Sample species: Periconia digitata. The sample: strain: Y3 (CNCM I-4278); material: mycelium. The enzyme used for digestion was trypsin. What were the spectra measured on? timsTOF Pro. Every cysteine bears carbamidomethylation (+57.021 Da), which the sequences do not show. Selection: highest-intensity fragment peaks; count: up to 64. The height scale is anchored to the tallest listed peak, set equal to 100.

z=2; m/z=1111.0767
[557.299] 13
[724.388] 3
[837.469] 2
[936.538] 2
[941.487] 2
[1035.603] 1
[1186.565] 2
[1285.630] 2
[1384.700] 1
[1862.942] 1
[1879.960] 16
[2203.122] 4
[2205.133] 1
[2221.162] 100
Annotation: 557.299 [y5], 1186.565 [y11], 1285.630 [y12 +V], 1384.700 [y13 +V], 1879.960 [y18], 724.388 [b7], 837.469 [b8 +I], 936.538 [b9 +V], 1035.603 [b10 +V], 1862.942 [y18-NH3], 2221.162 [precursor]
Likeliest peptide: EIVPGDIIVVEEGNTVPADVR (prob. 90%)
Chemical formula: C97H161N25O34 | Error: -11.2 ppm | Share of listed intensity explained: 95% | Protein: Plasma membrane ATPase (PDIGIT_LOCUS4221, A0A9W4U9B9) | Protein's organism: Periconia digitata | Residues the ladder does not order: E1-V3, P4-I7, E11-V16, P17-R21